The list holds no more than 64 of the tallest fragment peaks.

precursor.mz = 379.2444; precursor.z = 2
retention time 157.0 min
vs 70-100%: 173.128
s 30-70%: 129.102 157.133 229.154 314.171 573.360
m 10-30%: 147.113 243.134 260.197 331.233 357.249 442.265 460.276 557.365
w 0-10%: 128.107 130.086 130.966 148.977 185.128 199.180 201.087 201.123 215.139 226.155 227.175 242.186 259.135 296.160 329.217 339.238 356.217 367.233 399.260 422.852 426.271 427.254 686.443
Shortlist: {"ALIEALK": "95%"}
Mods: none
Formula: C35H64N8O10
Calculated mass: 756.4745 Da
Mass error: -0.4 ppm
Explained intensity: 58%
Backbone bonds with an ion: 6 of 6
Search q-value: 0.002
Labelled peaks:
129.10 y_1-H2O
130.09 y_1-NH3
147.11 y_1
157.13 a_2
185.13 b_2
242.19 y_2-H2O
260.20 y_2
296.16 internal-IEA-H2O
314.17 internal-IEA
331.23 y_3
356.22 internal-LIE
399.26 a_4
427.25 b_4
442.27 y_4-H2O
460.28 y_4
573.36 y_5
686.44 y_6

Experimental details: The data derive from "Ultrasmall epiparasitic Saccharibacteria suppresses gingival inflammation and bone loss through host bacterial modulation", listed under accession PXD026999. Taxon: Schaalia odontolytica. The study asks how association with the ultrasmall epibiont Saccharibacteria (TM7) changes its host bacterium Schaalia odontolytica XH001 and its ability to induce periodontal inflammation. Cell wall proteomes of XH001 cultures with and without the TM7 epibiont (5 biological replicates each) were compared by nanoLC-MS/MS. Conditions of this sample: material: cell wall; medium: brain heart infusion (BHI) broth; time: 24 h growth; extract: mutanolysin-released cell wall proteins. The digest was prepared with trypsin. MS used: Orbitrap Fusion.